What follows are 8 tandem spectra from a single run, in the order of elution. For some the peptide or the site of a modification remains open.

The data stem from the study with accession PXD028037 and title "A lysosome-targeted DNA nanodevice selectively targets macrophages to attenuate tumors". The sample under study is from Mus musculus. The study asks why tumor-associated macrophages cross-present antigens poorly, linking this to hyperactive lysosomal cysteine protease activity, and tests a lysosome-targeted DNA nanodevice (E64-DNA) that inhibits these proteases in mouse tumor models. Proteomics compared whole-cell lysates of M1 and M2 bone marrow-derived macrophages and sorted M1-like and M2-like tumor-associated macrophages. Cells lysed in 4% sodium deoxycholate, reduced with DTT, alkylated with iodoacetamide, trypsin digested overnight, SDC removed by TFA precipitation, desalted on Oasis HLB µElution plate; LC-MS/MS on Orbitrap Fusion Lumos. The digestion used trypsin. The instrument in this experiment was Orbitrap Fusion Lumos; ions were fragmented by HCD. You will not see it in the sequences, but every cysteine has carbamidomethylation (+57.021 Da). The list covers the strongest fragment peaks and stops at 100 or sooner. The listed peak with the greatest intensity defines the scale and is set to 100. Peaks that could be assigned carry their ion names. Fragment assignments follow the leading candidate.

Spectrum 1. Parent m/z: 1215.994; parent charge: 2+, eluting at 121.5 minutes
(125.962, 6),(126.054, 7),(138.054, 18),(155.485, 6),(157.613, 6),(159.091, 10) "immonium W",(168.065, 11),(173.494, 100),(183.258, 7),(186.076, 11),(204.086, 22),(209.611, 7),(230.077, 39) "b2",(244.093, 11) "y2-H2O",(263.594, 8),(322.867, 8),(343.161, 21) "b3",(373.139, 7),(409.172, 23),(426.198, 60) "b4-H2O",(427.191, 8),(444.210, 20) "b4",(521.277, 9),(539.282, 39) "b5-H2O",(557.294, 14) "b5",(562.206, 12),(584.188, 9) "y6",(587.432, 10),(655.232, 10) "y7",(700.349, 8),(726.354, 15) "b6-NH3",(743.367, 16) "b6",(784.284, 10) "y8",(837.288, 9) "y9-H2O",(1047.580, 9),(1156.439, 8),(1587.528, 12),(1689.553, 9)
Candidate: DNLTLWTSDTQGDEAEAGEGGEN, carrying a sodium ion in place of a proton (+21.982 Da) at an undetermined site [low, 40%] or other [low, 60%]

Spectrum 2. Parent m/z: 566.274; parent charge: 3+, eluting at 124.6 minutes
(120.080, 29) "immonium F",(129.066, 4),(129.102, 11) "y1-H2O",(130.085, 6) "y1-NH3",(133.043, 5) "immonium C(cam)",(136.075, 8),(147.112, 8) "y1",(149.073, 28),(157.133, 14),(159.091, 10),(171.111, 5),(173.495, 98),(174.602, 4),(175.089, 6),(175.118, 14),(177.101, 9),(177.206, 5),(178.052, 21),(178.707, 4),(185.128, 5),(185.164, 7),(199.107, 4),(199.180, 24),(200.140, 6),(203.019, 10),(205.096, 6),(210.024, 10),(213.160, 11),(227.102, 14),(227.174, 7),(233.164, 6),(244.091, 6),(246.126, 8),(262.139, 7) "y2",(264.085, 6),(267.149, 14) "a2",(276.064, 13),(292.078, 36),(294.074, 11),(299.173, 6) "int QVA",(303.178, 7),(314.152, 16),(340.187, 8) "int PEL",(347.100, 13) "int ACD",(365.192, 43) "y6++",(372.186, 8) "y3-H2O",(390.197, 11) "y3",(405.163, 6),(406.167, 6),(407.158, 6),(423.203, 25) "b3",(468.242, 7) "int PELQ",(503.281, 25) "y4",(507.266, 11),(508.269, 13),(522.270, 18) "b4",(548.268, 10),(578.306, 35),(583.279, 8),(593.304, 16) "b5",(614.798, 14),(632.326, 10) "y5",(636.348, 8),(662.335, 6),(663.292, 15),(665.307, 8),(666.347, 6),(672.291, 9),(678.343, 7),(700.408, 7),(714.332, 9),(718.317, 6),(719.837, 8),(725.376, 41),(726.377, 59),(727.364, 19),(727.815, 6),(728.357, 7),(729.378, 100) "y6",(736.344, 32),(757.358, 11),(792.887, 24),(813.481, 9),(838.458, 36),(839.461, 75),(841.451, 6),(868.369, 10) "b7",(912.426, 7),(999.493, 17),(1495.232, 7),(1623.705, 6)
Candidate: FFQVACDVPELQDK as its M+1 isotope [very high, 99%]

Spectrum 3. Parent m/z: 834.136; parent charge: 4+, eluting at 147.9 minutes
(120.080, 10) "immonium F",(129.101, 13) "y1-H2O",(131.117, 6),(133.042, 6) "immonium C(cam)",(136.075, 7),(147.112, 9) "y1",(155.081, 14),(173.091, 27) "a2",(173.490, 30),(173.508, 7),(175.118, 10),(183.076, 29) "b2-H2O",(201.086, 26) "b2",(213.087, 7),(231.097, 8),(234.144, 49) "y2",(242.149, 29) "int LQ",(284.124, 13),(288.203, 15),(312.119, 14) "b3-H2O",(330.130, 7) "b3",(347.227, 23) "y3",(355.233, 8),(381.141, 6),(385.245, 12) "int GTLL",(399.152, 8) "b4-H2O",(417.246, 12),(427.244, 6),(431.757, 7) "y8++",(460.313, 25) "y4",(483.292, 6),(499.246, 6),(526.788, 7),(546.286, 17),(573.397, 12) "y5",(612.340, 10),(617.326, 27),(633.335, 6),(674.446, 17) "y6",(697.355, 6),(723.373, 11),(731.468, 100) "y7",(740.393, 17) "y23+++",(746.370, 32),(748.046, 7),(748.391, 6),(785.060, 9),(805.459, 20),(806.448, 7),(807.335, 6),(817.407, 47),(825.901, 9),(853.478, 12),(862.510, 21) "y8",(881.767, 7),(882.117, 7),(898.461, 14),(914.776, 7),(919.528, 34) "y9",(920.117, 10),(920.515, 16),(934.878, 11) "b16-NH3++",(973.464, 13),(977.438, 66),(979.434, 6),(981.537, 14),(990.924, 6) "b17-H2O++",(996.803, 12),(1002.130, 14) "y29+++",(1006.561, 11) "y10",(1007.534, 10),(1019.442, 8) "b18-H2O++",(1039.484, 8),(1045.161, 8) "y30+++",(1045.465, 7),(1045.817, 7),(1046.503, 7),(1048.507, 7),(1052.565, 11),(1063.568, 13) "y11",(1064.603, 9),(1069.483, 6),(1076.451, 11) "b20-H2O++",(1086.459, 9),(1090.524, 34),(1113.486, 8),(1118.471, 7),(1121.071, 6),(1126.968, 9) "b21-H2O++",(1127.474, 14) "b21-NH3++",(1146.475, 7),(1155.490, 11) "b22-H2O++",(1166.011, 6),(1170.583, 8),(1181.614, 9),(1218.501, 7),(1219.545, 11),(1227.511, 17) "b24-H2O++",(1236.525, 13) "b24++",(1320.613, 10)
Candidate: EAESCDCLQGFQLTHSLGGGTGSGMGTLLISK and a sodium ion in place of a proton (+21.982 Da), position not fixed by the fragments [low, 40%] or other [low, 60%]

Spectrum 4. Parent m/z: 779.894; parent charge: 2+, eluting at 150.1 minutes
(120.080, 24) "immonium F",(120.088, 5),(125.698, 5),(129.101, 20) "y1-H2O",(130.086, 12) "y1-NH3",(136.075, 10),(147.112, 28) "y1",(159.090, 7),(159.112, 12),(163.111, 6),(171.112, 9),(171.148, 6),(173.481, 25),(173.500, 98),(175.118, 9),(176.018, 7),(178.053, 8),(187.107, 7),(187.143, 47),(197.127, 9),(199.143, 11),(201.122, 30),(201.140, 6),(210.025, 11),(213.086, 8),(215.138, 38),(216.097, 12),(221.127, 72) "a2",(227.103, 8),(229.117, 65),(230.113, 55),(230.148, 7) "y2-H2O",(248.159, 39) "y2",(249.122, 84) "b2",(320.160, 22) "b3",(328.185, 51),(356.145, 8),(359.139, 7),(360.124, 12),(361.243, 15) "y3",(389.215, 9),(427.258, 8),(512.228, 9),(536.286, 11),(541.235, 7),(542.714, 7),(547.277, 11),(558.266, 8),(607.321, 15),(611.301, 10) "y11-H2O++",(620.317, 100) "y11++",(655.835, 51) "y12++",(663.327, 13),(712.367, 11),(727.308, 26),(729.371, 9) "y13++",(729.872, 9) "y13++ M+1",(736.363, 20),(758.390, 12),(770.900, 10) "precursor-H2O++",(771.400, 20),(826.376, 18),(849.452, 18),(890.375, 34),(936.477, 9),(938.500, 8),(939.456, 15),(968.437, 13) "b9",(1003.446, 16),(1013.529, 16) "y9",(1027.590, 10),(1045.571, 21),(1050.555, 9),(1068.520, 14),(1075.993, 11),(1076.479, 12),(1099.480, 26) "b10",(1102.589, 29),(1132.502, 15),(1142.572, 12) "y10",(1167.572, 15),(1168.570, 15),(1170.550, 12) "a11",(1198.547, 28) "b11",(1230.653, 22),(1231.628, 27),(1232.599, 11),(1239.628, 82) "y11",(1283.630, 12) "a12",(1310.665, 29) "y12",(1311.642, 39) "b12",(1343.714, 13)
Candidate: TFAPEEISAMVLTK plus a sodium ion in place of a proton (+21.982 Da), site not determined [high, 90%]

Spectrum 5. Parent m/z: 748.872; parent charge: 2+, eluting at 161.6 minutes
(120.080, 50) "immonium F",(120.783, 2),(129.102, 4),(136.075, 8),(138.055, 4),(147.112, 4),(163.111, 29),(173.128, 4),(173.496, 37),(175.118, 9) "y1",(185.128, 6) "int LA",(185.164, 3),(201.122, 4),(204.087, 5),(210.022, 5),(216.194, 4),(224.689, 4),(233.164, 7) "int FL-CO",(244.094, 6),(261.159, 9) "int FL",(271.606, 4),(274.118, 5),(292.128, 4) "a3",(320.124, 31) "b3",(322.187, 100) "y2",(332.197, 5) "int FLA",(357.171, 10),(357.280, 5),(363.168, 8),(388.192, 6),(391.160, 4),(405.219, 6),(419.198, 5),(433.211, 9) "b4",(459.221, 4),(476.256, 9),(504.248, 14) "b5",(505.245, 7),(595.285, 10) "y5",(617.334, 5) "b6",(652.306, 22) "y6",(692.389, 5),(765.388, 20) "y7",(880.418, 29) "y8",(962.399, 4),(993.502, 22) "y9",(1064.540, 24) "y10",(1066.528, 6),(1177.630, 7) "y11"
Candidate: GDFLALDLGGTN[Deamidated]FR [very high, 99%]

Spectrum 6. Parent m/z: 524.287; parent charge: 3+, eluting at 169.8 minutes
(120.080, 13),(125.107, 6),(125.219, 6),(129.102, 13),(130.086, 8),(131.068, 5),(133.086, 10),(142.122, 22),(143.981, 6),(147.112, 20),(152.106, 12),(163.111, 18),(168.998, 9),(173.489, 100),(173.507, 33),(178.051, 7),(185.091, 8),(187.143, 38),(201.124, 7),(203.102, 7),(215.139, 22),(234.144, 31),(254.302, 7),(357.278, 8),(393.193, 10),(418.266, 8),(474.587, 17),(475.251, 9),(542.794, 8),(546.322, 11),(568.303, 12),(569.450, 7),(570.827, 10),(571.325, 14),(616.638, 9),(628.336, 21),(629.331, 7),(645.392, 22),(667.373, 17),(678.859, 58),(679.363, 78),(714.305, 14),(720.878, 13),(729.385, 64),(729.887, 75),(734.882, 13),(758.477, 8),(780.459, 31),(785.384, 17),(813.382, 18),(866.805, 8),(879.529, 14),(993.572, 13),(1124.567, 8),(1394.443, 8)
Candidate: no confident match

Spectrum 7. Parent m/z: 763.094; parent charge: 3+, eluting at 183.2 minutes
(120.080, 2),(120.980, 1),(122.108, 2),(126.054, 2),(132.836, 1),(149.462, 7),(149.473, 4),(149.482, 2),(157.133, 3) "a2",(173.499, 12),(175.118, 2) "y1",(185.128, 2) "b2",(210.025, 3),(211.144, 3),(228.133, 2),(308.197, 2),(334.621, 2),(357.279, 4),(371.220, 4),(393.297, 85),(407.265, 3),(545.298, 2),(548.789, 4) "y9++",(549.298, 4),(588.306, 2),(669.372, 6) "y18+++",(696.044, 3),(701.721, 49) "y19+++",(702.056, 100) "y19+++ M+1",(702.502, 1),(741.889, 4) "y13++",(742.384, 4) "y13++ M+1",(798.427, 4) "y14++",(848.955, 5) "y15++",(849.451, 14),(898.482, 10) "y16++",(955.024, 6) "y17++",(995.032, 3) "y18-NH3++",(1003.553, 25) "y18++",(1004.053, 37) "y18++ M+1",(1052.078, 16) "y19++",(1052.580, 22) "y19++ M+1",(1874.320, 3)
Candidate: LAPPLVTLLSGEPEVQYVALR + a sodium ion in place of a proton (+21.982 Da) (site open) [low, 40%] or other [low, 60%]

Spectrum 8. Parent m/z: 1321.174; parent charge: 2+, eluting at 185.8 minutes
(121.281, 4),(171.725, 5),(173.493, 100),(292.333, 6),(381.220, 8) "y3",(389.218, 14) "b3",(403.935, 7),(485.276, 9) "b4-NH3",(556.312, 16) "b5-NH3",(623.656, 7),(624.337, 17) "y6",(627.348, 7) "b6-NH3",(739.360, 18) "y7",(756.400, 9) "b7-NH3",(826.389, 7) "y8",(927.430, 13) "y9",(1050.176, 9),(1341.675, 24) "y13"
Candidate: QFLLAAEAIDDIPFGITSN[Deamidated]SGVFSK [high, 90%]